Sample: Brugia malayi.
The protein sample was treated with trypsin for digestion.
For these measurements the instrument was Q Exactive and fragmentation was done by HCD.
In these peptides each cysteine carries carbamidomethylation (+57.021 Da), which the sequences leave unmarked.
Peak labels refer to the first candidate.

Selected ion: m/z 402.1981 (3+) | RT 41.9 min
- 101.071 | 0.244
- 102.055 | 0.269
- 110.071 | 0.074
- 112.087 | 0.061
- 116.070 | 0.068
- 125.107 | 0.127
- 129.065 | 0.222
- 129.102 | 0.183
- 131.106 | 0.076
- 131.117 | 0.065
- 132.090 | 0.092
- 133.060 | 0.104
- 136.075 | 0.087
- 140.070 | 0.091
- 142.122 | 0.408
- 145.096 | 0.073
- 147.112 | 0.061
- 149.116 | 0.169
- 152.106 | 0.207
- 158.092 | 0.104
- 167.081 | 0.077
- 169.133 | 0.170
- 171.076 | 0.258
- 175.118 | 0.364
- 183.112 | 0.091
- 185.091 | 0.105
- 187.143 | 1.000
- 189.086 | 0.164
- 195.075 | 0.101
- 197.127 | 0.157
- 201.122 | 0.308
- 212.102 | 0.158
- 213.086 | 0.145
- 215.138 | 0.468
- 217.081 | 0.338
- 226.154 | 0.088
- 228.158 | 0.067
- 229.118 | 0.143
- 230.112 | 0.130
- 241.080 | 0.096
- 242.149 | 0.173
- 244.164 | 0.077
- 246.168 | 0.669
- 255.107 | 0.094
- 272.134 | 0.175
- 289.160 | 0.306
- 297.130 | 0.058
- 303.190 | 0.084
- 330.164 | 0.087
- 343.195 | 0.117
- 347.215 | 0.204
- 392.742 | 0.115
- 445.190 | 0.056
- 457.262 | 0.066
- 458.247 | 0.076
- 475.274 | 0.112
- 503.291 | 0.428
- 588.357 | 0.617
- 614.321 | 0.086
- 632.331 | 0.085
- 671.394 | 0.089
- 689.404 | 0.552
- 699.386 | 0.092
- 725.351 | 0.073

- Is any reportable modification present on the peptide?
  No modification to report.

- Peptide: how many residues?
  Length: 10 residues.

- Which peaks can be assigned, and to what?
  175.118,y1
289.160,y2
503.291,y4
632.331,y5
217.081,b2
330.164,b3
445.190,b4
158.092,y1-NH3
272.134,y2-NH3
614.321,y5-H2O
189.086,a2
101.071,immonium Q
102.055,immonium E
112.087,immonium R-NH3

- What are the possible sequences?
  TDLDQETLNR
Assignment confidence: firm, 99%

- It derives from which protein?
  Bm3908 (Bm3908, A0A0H5SA23), residues 214 to 223 (not unique: other genes encoding it, 1).

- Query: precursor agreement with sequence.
  -0.6 ppm, based on a calculated m/z of 402.1983.

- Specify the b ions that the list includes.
  b2, b3 and b4.